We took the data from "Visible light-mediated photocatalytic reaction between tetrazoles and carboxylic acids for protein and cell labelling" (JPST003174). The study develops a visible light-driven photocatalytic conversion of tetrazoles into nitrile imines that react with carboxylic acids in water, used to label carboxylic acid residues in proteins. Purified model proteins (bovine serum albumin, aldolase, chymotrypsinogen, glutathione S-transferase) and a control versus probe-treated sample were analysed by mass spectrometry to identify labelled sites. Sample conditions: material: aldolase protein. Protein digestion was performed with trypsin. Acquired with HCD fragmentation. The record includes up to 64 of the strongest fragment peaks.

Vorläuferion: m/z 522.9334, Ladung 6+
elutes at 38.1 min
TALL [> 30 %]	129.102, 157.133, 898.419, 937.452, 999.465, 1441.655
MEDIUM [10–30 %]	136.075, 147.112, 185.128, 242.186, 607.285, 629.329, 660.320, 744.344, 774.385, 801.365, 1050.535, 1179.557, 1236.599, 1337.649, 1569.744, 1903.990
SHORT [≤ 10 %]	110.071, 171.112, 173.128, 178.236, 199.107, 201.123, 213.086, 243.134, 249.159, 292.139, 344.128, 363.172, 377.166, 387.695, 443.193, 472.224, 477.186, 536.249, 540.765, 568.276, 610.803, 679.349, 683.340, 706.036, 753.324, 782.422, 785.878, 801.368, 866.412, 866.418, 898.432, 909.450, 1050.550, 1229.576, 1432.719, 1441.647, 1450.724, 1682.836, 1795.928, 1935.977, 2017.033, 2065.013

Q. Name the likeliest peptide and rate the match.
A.
1. ALSDHHIYLEGTLLKPN(deam)MVTPGHAC(cam)TQK (98%)

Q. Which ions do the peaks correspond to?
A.
| m/z | ion |
|---|---|
| 110.071 | immonium H |
| 129.102 | y1-18 |
| 136.075 | immonium Y |
| 147.112 | y1 |
| 157.133 | a2 |
| 171.112 | internal TP-28 |
| 173.128 | internal LS-28 |
| 185.128 | b2 |
| 199.107 | internal TP |
| 201.123 | internal LS |
| 213.086 | internal PN(deam) |
| 242.186 | internal LK |
| 243.134 | internal LE |
| 292.139 | internal PGH |
| 344.128 | internal PN(deam)M |
| 387.695 | b7(2+) |
| 443.193 | internal PN(deam)MV |
| 472.224 | internal KPN(deam)M |
| 477.186 | internal SDHH |
| 536.249 | y4 |
| 540.765 | y10-18(2+) |
| 607.285 | y5 |
| 660.320 | b12-18(2+) |
| 744.344 | y6 |
| 774.385 | b7 |
| 801.368 | y7 |
| 898.419 | y8 |
| 937.452 | b8 |
| 999.465 | y9 |
| 1050.535 | b9 |
| 1229.576 | y11 |
| 1236.599 | b11 |
| 1337.649 | b12 |
| 1432.719 | b13-18 |
| 1441.655 | y13 |
| 1450.724 | b13 |
| 1569.744 | y14 |
| 1682.836 | y15 |
| 1795.928 | y16 |
| 1903.990 | b17 |
| 1935.977 | y18-18 |
| 2017.033 | b18-18 |
| 2065.013 | y19-18 |

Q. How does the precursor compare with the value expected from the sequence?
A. Error in ppm: +1.1 (calculated m/z 522.9328).